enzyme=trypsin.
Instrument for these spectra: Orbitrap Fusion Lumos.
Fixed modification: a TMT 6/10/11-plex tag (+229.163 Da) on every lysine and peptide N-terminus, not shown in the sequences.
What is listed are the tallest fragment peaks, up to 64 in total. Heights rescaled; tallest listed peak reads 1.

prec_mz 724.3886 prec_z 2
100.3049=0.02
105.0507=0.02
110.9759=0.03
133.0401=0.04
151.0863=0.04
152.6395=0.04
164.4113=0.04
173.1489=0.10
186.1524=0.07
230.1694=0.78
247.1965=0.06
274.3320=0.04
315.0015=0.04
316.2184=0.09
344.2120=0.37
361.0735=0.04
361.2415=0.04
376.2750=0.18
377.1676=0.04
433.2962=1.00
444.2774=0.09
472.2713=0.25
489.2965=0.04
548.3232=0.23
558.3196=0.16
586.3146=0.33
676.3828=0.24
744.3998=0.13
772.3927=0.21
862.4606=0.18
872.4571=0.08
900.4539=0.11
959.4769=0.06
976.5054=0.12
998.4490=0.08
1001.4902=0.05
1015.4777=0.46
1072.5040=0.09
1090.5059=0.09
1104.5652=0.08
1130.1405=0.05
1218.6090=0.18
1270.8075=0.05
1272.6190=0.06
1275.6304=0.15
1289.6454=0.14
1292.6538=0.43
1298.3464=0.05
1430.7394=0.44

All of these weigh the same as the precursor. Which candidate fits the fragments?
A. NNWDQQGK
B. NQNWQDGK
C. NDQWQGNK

Answer: B
Compare the matched b and y ions: 6 for A, 14 for B and 4 for C.

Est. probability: 99%
Annotation:
m/z 376.2750: y1
m/z 433.2962: y2
m/z 548.3232: y3
m/z 676.3828: y4
m/z 862.4606: y5
m/z 976.5054: y6
m/z 1104.5652: y7
m/z 344.2120: b1
m/z 472.2713: b2
m/z 586.3146: b3
m/z 772.3927: b4
m/z 900.4539: b5
m/z 1015.4777: b6
m/z 1072.5040: b7
m/z 959.4769: y6-NH3
m/z 998.4490: b6-NH3
m/z 316.2184: a1
m/z 444.2774: a2
m/z 558.3196: a3
m/z 744.3998: a4
m/z 872.4571: a5
m/z 230.1694: tag ion